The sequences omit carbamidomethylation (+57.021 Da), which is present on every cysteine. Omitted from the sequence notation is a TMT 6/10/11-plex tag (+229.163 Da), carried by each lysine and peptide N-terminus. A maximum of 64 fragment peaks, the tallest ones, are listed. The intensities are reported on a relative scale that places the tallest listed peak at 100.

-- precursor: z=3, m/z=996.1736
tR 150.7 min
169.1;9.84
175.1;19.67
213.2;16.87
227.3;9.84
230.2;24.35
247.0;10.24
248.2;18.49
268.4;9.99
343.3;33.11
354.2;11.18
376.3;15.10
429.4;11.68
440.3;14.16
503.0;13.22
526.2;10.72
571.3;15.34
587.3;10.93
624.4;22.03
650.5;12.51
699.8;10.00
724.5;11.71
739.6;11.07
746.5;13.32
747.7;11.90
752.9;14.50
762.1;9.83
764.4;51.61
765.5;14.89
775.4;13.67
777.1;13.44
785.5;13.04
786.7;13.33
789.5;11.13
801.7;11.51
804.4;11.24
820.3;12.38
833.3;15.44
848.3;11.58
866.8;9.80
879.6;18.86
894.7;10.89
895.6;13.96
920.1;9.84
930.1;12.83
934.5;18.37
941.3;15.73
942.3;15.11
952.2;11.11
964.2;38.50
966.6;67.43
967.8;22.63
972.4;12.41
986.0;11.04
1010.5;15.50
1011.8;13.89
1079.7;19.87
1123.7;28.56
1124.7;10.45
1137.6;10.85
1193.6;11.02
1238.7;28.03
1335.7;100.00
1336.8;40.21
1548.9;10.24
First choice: LPPLNSDIGGSSANVPDLMDEFIAER [0.99]
Formula: C127[13C]4H209N32[15N]O44S | Calculated mass: 2985.4956 Da | Mass error: +1.1 ppm | Bonds covered: 14 of 25 | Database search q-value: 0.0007 | Source protein: Ral GTPase-activating protein subunit alpha-1 (RALGAPA1, Q6GYQ0) | Position in protein: 821-846 | Organism: Homo sapiens
Peaks accounted for: {"y1": 175.1, "y6": 764.4, "y7": 879.6, "y8": 1010.5, "y9": 1123.7, "y10": 1238.7, "y11": 1335.7, "y13": 1548.9, "b1": 343.3, "b4": 650.5, "b7": 966.6, "b8": 1079.7, "b10": 1193.6, "b14++": 777.1, "y7++ or b2": 440.3, "b5-H2O or y6-H2O": 746.5, "y6 M+1": 765.5, "b7 M+1": 967.8, "y9 M+1": 1124.7, "y11 M+1": 1336.8}

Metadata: Taxonomy: Homo sapiens. The peptides come from proteins digested with trypsin. The peptide ions were fragmented by HCD; the mass spectrometer was Orbitrap Fusion. Fragment m/z values are accurate only to about 0.5.